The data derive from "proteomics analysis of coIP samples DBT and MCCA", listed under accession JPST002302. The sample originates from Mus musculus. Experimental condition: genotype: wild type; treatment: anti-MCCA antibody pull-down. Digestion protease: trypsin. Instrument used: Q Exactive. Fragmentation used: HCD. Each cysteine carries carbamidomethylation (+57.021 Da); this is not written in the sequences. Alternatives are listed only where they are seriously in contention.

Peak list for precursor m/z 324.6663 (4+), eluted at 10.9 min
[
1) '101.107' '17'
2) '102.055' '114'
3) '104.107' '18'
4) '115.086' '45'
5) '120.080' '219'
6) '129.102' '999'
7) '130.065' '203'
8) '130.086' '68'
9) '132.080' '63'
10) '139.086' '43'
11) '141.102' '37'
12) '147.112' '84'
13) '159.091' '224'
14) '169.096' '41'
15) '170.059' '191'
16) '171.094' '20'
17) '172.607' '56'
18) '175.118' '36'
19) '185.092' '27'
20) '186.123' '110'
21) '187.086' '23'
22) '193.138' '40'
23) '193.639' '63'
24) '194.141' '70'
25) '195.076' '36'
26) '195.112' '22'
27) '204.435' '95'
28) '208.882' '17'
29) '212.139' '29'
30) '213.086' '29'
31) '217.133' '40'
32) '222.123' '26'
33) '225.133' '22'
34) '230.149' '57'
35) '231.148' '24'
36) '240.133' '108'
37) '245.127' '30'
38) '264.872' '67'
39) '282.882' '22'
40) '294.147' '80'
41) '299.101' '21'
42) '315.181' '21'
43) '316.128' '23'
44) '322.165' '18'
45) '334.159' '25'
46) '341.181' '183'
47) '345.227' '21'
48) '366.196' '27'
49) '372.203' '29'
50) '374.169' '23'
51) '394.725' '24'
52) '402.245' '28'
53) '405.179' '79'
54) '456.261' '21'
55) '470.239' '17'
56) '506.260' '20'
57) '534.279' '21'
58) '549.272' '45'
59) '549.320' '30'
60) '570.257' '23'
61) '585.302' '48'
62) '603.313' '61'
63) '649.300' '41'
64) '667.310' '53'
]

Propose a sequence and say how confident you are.
GKWEKPFEM(+15.99)K (confidence 0.99)

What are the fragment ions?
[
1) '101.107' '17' [immonium K]
2) '102.055' '114' [immonium E]
3) '104.107' '18' [?]
4) '115.086' '45' [?]
5) '120.080' '219' [immonium F]
6) '129.102' '999' [y1-H2O]
7) '130.065' '203' [?]
8) '130.086' '68' [y1-NH3]
9) '132.080' '63' [?]
10) '139.086' '43' [?]
11) '141.102' '37' [?]
12) '147.112' '84' [y1]
13) '159.091' '224' [immonium W]
14) '169.096' '41' [b2-NH3]
15) '170.059' '191' [?]
16) '171.094' '20' [?]
17) '172.607' '56' [?]
18) '175.118' '36' [?]
19) '185.092' '27' [?]
20) '186.123' '110' [b2]
21) '187.086' '23' [?]
22) '193.138' '40' [?]
23) '193.639' '63' [?]
24) '194.141' '70' [?]
25) '195.076' '36' [?]
26) '195.112' '22' [?]
27) '204.435' '95' [?]
28) '208.882' '17' [?]
29) '212.139' '29' [?]
30) '213.086' '29' [?]
31) '217.133' '40' [?]
32) '222.123' '26' [?]
33) '225.133' '22' [?]
34) '230.149' '57' [y2-CH4SO]
35) '231.148' '24' [?]
36) '240.133' '108' [?]
37) '245.127' '30' [?]
38) '264.872' '67' [?]
39) '282.882' '22' [?]
40) '294.147' '80' [y2]
41) '299.101' '21' [?]
42) '315.181' '21' [?]
43) '316.128' '23' [?]
44) '322.165' '18' [?]
45) '334.159' '25' [y5^2]
46) '341.181' '183' [?]
47) '345.227' '21' [?]
48) '366.196' '27' [?]
49) '372.203' '29' [b3]
50) '374.169' '23' [internal PFE]
51) '394.725' '24' [?]
52) '402.245' '28' [?]
53) '405.179' '79' [y3-H2O]
54) '456.261' '21' [?]
55) '470.239' '17' [?]
56) '506.260' '20' [y4-CH4SO]
57) '534.279' '21' [?]
58) '549.272' '45' [?]
59) '549.320' '30' [?]
60) '570.257' '23' [y4]
61) '585.302' '48' [?]
62) '603.313' '61' [y5-CH4SO]
63) '649.300' '41' [y5-H2O]
64) '667.310' '53' [y5]
]

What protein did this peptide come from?
Alpha-1-antiproteinase (SERPINA1, P34955, Bos taurus), residues 214 to 223.

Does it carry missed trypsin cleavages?
1, after K2.

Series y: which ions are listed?
y1, y2, y4 and y5.